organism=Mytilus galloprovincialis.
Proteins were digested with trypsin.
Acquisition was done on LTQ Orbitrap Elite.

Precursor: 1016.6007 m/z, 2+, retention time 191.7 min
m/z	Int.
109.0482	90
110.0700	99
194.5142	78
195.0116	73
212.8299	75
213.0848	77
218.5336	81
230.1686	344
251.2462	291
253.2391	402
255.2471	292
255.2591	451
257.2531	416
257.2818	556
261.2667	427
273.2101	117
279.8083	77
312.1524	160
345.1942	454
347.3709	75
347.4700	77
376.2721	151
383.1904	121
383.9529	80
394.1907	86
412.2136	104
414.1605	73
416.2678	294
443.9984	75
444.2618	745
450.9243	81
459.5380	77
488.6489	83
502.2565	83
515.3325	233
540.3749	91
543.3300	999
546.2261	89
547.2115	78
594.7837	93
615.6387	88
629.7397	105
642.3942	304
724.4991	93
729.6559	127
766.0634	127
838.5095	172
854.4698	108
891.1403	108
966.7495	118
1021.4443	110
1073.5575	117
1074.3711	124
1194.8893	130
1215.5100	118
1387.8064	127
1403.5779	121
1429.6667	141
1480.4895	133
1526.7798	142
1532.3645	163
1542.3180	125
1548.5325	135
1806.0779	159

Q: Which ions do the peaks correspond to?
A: 376.27 [y1], 838.51 [y5], 345.19 [b1], 444.26 [b2], 543.33 [b3], 642.39 [b4], 854.47 [b6], 416.27 [a2], 515.33 [a3], 312.15 [VPD internal], 383.19 [PDVA internal], 230.17 [tag ion]

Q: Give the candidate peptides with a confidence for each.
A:
  [+229.1629]-DVVVPDVAGIFTTLK[+229.1629] [0.99]

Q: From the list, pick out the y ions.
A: y1 and y5.

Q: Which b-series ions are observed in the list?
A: b1, b2, b3, b4 and b6.

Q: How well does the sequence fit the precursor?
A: From the calculated m/z, 1016.6084, an error of -7.5 ppm follows.

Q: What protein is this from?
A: Transmembrane protein 70, mitochondrial (MGAL_10B085391, A0A8B6FFS5), residues 167 to 181.